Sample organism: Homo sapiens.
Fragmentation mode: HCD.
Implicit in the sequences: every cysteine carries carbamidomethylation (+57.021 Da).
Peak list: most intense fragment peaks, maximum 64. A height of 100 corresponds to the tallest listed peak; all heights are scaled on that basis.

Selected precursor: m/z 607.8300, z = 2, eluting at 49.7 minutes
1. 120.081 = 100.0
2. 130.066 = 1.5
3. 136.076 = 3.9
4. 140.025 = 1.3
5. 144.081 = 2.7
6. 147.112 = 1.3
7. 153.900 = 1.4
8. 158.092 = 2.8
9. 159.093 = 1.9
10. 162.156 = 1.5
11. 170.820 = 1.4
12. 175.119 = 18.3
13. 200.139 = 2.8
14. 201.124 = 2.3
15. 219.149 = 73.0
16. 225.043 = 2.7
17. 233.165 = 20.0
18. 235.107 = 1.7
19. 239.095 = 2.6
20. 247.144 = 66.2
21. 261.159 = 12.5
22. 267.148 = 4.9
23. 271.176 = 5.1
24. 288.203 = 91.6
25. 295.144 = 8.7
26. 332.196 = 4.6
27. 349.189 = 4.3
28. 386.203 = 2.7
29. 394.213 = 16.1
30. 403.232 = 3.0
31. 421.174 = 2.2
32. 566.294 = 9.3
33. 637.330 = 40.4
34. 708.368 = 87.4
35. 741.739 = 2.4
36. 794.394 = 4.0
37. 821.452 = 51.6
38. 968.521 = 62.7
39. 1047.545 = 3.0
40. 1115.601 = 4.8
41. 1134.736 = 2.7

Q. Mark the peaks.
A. y1 (175.119), y2 (288.203), y3 (403.232), y4 (566.294), y5 (637.330), y6 (708.368), y7 (821.452), y8 (968.521), b2 (247.144), b3 (394.213), y1-NH3 (158.092), y2-NH3 (271.176), y3-NH3 (386.203), a2 (219.149), FL-CO internal (233.165), AY internal (235.107), FL internal (261.159), FF-CO internal (267.148), FF internal (295.144), FLA internal (332.196), AAYD internal (421.174), imm. F (120.081), imm. Y (136.076)

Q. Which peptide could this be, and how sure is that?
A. VFFLAAYDLR (almost certain)